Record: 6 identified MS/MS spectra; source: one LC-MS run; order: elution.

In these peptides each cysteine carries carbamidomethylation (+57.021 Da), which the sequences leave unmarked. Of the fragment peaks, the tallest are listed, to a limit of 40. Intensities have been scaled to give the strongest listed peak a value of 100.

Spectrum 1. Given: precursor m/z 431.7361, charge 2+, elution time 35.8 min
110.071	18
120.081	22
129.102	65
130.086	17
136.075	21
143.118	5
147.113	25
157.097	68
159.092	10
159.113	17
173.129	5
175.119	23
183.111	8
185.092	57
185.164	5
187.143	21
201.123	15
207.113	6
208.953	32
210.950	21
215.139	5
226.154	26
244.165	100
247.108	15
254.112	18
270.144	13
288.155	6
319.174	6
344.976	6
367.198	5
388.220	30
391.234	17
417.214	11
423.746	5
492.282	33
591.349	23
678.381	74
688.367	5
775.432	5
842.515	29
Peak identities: 147.113 [y1], 244.165 [y2], 391.234 [y3], 492.282 [y4], 591.349 [y5], 678.381 [y6], 775.432 [y7], 388.220 [y7^2], 185.092 [b2], 129.102 [y1-H2O], 130.086 [y1-NH3], 226.154 [y2-H2O], 254.112 [b3-H2O], 157.097 [a2], 173.129 [int. VT-CO], 183.111 [int. VT-H2O], 201.123 [int. VT], 270.144 [int. SVT-H2O], 288.155 [int. SVT], 120.081 [immonium F]
Best candidate: SPSVTFPK (very strong)
Precursor error: -2.3 ppm
Intensity explained: 70%

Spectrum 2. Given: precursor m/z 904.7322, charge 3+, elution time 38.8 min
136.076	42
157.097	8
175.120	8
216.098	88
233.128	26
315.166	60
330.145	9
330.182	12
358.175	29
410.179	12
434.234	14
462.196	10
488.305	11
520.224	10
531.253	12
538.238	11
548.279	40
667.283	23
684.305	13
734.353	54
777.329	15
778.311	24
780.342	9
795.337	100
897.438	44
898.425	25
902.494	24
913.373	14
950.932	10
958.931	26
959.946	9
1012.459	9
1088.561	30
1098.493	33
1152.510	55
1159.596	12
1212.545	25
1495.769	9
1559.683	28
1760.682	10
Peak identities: 175.120 [y1], 434.234 [y4], 548.279 [y5], 734.353 [y6], 897.438 [y7], 1098.493 [y9], 1212.545 [y10], 1559.683 [y13], 780.342 [y13^2], 958.931 [y16^2], 410.179 [b5], 538.238 [b6], 667.283 [b7], 795.337 [b8], 1152.510 [b11], 330.182 [y3-NH3], 531.253 [y5-NH3], 520.224 [b6-H2O], 777.329 [b8-H2O], 778.311 [b8-NH3], 358.175 [int. PPY], 462.196 [int. PSYN], 136.076 [immonium Y]
Best candidate: AGGSHQEQPPYPSYNSNYWNSTAR isolated at M+1 (strong)
Intensity explained: 63%

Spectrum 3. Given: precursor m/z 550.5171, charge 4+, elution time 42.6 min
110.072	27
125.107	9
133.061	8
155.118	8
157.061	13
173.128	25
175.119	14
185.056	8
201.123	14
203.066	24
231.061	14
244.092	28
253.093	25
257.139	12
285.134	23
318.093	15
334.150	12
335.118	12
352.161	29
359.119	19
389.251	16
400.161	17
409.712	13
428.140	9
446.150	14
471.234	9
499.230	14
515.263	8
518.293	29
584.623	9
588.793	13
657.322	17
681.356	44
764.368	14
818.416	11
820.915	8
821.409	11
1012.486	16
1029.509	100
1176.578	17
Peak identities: 175.119 [y1], 389.251 [y3], 518.293 [y4], 681.356 [y5], 818.416 [y6], 409.712 [y6^2], 1029.509 [y8], 515.263 [y8^2], 1176.578 [y9], 588.793 [y9^2], 657.322 [y10^2], 764.368 [y12^2], 820.915 [y13^2], 201.123 [b2], 1012.486 [y8-NH3], 173.128 [a2], 185.056 [int. SD-H2O], 203.066 [int. SD], 231.061 [int. DD], 244.092 [int. DQ], 253.093 [int. N(deam)H], 257.139 [int. HF-CO], 285.134 [int. HF], 318.093 [int. SDD], 352.161 [int. VN(deam)H], 359.119 [int. DDQ], 400.161 [int. N(deam)HF], 446.150 [int. SDDQ], 499.230 [int. VN(deam)HF], 110.072 [immonium H]
Best candidate: LSDDQIVN(deam)HFPNHYELTR (very strong)
Precursor error: +0.0 ppm
Intensity explained: 86%

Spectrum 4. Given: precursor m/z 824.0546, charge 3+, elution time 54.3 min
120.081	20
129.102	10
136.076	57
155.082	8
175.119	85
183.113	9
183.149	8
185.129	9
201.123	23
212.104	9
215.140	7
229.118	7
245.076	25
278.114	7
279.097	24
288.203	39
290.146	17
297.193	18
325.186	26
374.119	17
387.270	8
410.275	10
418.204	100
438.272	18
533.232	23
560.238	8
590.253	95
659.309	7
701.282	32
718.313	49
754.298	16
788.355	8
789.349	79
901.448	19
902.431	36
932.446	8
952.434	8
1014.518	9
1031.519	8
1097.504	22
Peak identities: 175.119 [y1], 290.146 [y2], 418.204 [y4], 533.232 [y5], 590.253 [y6], 718.313 [y7], 789.349 [y8], 902.431 [y9], 229.118 [b2], 701.282 [y7-NH3], 659.309 [b6-NH3], 1014.518 [b9-NH3], 201.123 [a2], 185.129 [int. LA], 245.076 [int. DE], 278.114 [int. NY], 279.097 [int. YD], 374.119 [int. DEE], 136.076 [immonium Y]
Best candidate: EVLGNYEILYDEELAQGDGADR isolated at M+1 (strong); or EVLGN(deam)YEILYDEELAQGDGADR (very weak)
Intensity explained: 71%

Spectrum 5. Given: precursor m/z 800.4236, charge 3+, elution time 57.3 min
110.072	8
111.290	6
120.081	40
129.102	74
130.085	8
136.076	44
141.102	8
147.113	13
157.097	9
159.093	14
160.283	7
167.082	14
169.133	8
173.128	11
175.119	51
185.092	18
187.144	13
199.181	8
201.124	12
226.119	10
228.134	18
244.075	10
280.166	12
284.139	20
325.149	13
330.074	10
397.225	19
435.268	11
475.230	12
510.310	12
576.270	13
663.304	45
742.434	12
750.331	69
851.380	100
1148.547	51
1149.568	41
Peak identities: 175.119 [y1], 475.230 [y4], 576.270 [y5], 663.304 [y6], 750.331 [y7], 851.380 [y8], 1148.547 [y11], 157.097 [int. SP-CO], 167.082 [int. SP-H2O], 173.128 [int. SL-CO], 185.092 [int. SP], 201.124 [int. SL], 284.139 [int. PW], 159.093 [immonium W]
Best candidate: LKPWLIEVNASPSLTSSTANDR (strong)
Precursor error: -0.1 ppm
Intensity explained: 52%

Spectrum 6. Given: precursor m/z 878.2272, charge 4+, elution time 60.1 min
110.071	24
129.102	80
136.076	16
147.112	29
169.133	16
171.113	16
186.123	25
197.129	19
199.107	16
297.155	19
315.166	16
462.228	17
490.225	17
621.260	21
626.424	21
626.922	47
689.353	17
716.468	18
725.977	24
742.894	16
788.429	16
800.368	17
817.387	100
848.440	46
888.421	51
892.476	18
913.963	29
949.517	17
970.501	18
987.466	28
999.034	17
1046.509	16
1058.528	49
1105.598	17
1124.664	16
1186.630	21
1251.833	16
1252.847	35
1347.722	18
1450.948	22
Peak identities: 147.112 [y1], 490.225 [y4], 621.260 [y5], 817.387 [y7], 888.421 [y8], 1058.528 [y10], 1186.630 [y11], 186.123 [b2], 315.166 [b3], 1105.598 [b10], 1347.722 [b12], 742.894 [b13^2], 892.476 [b15^2], 129.102 [y1-H2O], 800.368 [y7-NH3], 297.155 [b3-H2O], 199.107 [b4-NH3^2], 169.133 [int. PV-CO], 171.113 [int. AV], 197.129 [int. PV], 110.071 [immonium H]
Best candidate: GKEVTSKLFDEIHWIIVQSLKAVAPVMNNDK (strong)
Precursor error: +1.3 ppm
Intensity explained: 58%

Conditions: Sample source (organism): Homo sapiens. The proteins were cleaved with trypsin. The spectra were recorded with HCD fragmentation.